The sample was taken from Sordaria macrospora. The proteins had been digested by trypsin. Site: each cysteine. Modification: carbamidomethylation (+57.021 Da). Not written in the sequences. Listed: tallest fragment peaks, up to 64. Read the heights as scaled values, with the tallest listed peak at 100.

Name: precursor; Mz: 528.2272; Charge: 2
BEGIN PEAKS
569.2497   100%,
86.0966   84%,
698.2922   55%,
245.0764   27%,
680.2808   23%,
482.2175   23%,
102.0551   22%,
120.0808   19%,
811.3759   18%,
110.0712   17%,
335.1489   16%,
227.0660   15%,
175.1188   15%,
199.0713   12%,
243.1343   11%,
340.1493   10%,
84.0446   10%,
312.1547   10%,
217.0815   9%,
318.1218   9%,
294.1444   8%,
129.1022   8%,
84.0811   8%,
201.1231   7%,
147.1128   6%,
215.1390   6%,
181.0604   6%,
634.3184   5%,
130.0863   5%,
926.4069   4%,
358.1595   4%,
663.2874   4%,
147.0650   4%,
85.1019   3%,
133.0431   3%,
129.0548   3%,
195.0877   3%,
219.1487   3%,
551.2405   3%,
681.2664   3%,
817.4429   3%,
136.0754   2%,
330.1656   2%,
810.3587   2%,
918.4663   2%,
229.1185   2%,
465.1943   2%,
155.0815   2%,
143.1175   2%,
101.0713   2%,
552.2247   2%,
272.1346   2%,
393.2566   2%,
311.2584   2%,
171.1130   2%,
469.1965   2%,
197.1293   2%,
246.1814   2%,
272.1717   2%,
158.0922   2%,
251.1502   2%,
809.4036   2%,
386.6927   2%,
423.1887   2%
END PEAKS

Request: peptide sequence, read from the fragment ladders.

Neutral precursor mass: 1054.440 Da, from m/z 528.2272 at charge 2+.

y ions in order from the C-terminus, measured from water plus a proton (19.018):
y1 175.1188: +156.1010 = R
y2 335.1489: +160.0301 = C(+57.02)
y3 482.2175: +147.0686 = F
y4 569.2497: +87.0322 = S
y5 698.2922: +129.0425 = E
y6 811.3759: +113.0837 = L/I
y7 926.4069: +115.0310 = D
Delta mass, final y ion to intact peptide (MH+): 129.04 = E

b ladder, starting at 1.007 for a proton, read from the N-terminus:
b2 245.0764: +244.0691 = a gap that could be D + E, or M(+15.99) + P
b3 358.1595: +113.0831 = L/I

Matched peptide: EDLESFCR. Calculated mass: 1054.439 Da. The ladders do not distinguish L from I.

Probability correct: 99%
Annotated peaks: 84.0446: imm E-H2O; 86.0966: imm L/I; 102.0551: a1; 120.0808: imm F; 133.0431: imm C(cam); 158.0922: y1-NH3; 175.1188: y1; 201.1231: int DL-CO; 215.1390: int LE-CO; 217.0815: a2; 227.0660: b2-H2O; 229.1185: int DL; 243.1343: int LE; 245.0764: b2; 318.1218: y2-NH3; 330.1656: a3; 335.1489: y2; 340.1493: b3-H2O; 358.1595: b3; 465.1943: y3-NH3; 469.1965: b4-H2O; 482.2175: y3; 551.2405: y4-H2O; 552.2247: y4-NH3; 569.2497: y4; 680.2808: y5-H2O; 681.2664: y5-NH3; 698.2922: y5; 811.3759: y6; 926.4069: y7